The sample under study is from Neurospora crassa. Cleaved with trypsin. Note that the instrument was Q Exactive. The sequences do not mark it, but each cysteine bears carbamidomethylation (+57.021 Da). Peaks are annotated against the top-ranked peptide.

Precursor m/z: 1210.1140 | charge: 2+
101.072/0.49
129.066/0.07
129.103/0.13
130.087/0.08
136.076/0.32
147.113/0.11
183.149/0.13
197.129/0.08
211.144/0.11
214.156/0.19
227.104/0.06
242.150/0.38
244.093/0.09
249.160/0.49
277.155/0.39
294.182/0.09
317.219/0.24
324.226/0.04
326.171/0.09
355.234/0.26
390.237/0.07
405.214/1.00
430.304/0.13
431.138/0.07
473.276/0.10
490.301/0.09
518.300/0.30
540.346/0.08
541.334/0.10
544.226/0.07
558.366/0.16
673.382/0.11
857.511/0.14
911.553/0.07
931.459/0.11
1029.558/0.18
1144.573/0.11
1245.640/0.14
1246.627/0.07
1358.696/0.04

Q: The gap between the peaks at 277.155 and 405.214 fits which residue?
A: The gap amounts to 128.059; the matching residue is glutamine (Q) at residue mass 128.059.

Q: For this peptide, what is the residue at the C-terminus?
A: K (lysine).

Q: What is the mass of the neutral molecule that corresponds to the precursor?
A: Evaluating 2 × (m/z − 1.00728) gives 2418.213 Da.

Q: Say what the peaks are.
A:
* 147.11 = y1 +K
* 317.22 = y3 +GL
* 430.30 = y4 +L
* 558.37 = y5 +Q
* 673.38 = y6 +D
* 857.51 = y8 +AL
* 1029.56 = y10 +GD
* 1144.57 = y11 +D
* 1245.64 = y12 +T
* 277.16 = b2 +YL
* 405.21 = b3 +Q
* 518.30 = b4 +L
* 129.10 = y1-H2O
* 130.09 = y1-NH3
* 541.33 = y5-NH3
* 249.16 = a2
* 490.30 = a4
* 214.16 = LQ-CO internal
* 242.15 = LQ internal
* 244.09 = DQ internal
* 355.23 = LQL internal
* 101.07 = Imm-Q
* 136.08 = Imm-Y

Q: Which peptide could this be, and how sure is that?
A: YLQLIDGEEITDGDALDQLGLK
P(correct): 99%
Lower-ranked matches: none

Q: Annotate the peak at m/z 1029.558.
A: Ion: y10. m/z: 1029.558. Corresponds to the last 10 residues (GDALDQLGLK), charge 1+.